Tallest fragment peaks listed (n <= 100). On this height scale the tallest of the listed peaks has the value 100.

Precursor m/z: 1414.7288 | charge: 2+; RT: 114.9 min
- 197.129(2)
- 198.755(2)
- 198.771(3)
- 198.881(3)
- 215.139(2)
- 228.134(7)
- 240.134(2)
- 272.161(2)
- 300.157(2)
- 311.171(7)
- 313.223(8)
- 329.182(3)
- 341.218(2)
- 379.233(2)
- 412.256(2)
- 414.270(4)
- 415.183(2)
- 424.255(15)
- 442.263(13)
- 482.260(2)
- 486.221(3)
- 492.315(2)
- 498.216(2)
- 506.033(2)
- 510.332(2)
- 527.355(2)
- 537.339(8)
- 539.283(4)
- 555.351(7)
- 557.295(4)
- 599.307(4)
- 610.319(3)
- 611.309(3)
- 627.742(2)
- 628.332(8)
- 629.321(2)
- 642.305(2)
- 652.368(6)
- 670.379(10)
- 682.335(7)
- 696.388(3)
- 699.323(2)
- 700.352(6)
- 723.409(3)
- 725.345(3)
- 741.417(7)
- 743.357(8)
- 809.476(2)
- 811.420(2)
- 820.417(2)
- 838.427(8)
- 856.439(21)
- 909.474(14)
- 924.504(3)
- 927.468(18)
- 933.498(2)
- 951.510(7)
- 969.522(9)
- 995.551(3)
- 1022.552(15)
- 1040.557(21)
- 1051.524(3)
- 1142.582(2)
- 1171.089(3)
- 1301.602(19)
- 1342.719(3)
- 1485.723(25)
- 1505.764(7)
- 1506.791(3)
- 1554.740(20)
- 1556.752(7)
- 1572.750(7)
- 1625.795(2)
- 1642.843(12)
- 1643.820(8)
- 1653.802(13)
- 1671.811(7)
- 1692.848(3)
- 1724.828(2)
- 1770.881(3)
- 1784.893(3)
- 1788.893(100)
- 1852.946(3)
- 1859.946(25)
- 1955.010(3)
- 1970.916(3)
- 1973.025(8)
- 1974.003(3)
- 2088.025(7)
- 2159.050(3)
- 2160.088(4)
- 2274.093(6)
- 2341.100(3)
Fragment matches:
int. IT-18 197.129
int. IT 215.139
b_3 228.134
int. GIT 272.161
int. LDA 300.157
a_4 313.223
int. GGIT 329.182
b_4 341.218
a_5 414.270
int. LDAD 415.183
b_5-18 424.255
b_5 442.263
a_6 527.355
b_6-18 537.339
b_6 555.351
b_7-18 652.368
b_7 670.379
int. PLTEEE 699.323
b_8-18 723.409
b_8 741.417
b_9-18 838.427
b_9 856.439
b_10-18 951.510
b_10 969.522
b_11-18 1022.552
b_11 1040.557
b_22^2 1171.089
y_12 1342.719
y_13 1505.764
b_16-17 1625.795
b_16 1642.843
y_16-18 1770.881
y_16 1788.893
b_18 1852.946
y_17 1859.946
y_18-18 1955.010
y_18 1973.025
y_19 2088.025
y_20 2159.050
y_21 2274.093
Potential peptides:
1. IGGITLDADLAPGEYRPLTEEEIASVV (99%)
Elemental formula: C125H202N30O44; Precursor mass error: -2.1 ppm; From protein: Ribosomal small subunit pseudouridine synthase A (rsuA, P0AA45); Organism: Escherichia coli

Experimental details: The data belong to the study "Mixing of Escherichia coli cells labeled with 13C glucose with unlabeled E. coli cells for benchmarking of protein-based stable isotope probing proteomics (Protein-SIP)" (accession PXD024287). The analysed material came from Escherichia coli. Experimental condition: strain: K-12; material: cell pellet; medium: M9 minimal medium with glucose. Proteins were proteolysed with trypsin. The fragmentation method was HCD, and the measurements were made on Q Exactive Plus.